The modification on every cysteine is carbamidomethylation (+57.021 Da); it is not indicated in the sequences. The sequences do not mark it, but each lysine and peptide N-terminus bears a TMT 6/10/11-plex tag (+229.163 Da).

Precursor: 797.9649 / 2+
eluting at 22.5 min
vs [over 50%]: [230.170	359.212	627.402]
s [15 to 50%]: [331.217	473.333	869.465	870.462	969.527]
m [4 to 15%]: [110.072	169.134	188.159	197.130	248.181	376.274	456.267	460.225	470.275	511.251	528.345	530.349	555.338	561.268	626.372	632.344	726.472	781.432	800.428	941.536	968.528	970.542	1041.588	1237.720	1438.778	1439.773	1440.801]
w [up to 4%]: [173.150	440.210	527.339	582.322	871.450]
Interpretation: EPVAGDAVPGPK (confidence 99%)
Modifications: only the fixed ones; Calculated mass: 1593.9132 Da; Precursor mass error: +1.3 ppm; Explained intensity: 72%
Fragment matches: 627.402 = y4, 359.212 = b1, 230.170 = whole tag, 331.217 = a1, 870.462 = b7 iso1, 869.465 = b7, 473.333 = y2, 968.528 = b8, 530.349 = y3, 555.338 = b3, 626.372 = b4, 726.472 = y5, 169.134 = internal-PV-CO, 376.274 = y1, 511.251 = internal-PVAGDA, 456.267 = b2, 197.130 = internal-PV, 527.339 = a3

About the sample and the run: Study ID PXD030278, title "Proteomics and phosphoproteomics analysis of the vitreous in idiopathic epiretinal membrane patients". The biological source of the sample is Homo sapiens. Conditions of this sample: material: vitreous humor. Peptides were produced with trypsin as the protease. Spectra were acquired by HCD fragmentation; the instrument was Orbitrap Exploris 480.